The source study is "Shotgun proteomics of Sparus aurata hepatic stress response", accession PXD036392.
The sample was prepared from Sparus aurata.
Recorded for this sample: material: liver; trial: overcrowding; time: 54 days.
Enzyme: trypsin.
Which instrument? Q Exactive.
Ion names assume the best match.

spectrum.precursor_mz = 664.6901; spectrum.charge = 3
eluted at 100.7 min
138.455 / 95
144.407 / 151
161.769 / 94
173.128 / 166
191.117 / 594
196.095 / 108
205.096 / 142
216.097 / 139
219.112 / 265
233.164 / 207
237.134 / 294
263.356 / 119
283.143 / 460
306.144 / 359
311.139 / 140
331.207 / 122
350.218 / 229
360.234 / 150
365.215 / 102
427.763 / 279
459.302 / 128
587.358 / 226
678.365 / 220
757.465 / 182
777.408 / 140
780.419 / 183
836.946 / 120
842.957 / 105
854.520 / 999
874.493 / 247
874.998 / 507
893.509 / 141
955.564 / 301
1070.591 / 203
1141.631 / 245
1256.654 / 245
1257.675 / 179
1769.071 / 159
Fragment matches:
191.12  a2
205.10  internal-GF
219.11  b2
306.14  internal-FTG
360.23  y3
427.76  y8^2
459.30  y4
587.36  y5
678.37  y13^2
757.47  y7
836.95  y16^2
854.52  y8
955.56  y9
1070.59  y10
1141.63  y11
1256.65  y12
Peptide: AFTGFIVDADTPGIQVGRK
Conf.: 0.99
Other contenders: -
Explained intensity: 53%
Bonds covered: 12 of 18
Protein match: Medium-chain specific acyl-CoA dehydrogenase, mitochondrial (ACADM, A0A671WIF2)
Residues: 239-257
Measured neutral mass: 1991.048 Da
Order taken from the database: A1-F2, G4-I6, G13-I14, G17-K19